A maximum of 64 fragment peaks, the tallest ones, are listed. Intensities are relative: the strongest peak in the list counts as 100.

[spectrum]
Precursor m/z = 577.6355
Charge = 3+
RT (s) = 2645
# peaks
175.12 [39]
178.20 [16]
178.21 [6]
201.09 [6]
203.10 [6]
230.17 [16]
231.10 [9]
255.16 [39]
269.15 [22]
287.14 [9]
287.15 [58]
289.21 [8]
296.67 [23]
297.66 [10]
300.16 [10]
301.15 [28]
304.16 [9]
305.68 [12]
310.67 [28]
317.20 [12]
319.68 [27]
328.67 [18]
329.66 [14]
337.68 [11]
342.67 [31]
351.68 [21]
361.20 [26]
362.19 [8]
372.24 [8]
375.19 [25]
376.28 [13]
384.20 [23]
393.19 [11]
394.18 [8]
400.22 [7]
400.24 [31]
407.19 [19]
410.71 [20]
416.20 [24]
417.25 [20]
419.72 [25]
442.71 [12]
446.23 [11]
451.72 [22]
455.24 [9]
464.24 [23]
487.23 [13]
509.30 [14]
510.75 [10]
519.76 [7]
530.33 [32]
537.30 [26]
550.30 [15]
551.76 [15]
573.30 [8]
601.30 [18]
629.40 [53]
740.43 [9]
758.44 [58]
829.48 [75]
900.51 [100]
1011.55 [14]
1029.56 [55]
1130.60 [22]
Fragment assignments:
- 900.51: y8
- 829.48: y7
- 758.44: y6
- 1029.56: y9
- 629.40: y5
- 175.12: y1
- 530.33: y4
- 400.24: b2-CH4SO
- 342.67: b4-H2O^2+
- 301.15: b3^2+
- 537.30: b3-CH4SO
- 416.20: b5^2+
- 464.24: b2
- 451.72: b6^2+
- 1130.60: y10
- 351.68: b4^2+
- 417.25: y3
- 407.19: b5-H2O^2+
- 601.30: b3
- 230.17: tag ion
- 551.76: b8^2+
- 1011.55: y9-H2O
- 487.23: b7^2+
- 442.71: b6-H2O^2+
- 317.20: b1
- 446.23: b2-H2O
- 300.16: int(AEV)
- 231.10: int(TE)
- 740.43: y6-H2O
- 304.16: y2
- 287.14: y2-NH3
- 573.30: a3
- 289.21: a1
- 400.22: y3-NH3
- 201.09: int(EA)
- 203.10: int(TE-CO)
Possible identities:
#1 (tmt)-SM(ox)HTEAAEVLLER (prob. 0.99)
PTMs: a TMT 6/10/11-plex tag on the N-terminus and oxidation on M2
Calculated monoisotopic mass: 1729.8872 Da
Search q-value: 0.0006
Observed mass: 1729.885 Da
Specificity: one end was not made by the enzyme
Residues whose order the peaks leave open: none

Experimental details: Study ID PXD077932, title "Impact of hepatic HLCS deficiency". The sample under study is from Mus musculus. The digest was prepared with trypsin. How were the spectra acquired? On Orbitrap Fusion Lumos, using HCD.